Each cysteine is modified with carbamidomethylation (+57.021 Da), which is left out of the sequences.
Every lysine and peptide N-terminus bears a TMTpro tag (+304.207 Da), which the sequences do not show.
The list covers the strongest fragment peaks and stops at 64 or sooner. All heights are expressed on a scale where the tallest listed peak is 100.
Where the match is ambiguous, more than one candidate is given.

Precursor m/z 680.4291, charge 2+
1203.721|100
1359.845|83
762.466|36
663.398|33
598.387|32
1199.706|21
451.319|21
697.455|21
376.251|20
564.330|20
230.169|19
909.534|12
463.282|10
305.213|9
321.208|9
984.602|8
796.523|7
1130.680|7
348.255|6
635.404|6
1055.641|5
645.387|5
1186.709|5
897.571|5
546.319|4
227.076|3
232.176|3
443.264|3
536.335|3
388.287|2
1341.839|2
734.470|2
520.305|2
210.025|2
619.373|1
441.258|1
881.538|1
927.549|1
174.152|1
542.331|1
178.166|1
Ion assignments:
305.21,whole tag
348.26,a1
376.25,b1
451.32,y1
463.28,b2
536.34,a3
546.32,b3-H2O
564.33,b3
598.39,y2
635.40,a4
645.39,b4-H2O
663.40,b4
697.46,y3
734.47,a5
762.47,b5
796.52,y4
881.54,a6
897.57,y5
909.53,b6
984.60,y6
1359.85,p
Ranking:
* ASTVVFK: 99%
Chemical formula: C51[13C]14H108N10[15N]4O16
Precursor mass error: +1.3 ppm
Matched intensity: 64%
Measured neutral mass: 1358.844 Da
Order taken from the database: none

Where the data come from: Enzymatic digestion was performed using trypsin. Measured on Orbitrap Exploris 480. Processing: isotope clusters collapsed and converted to charge 1; other peaks left as measured.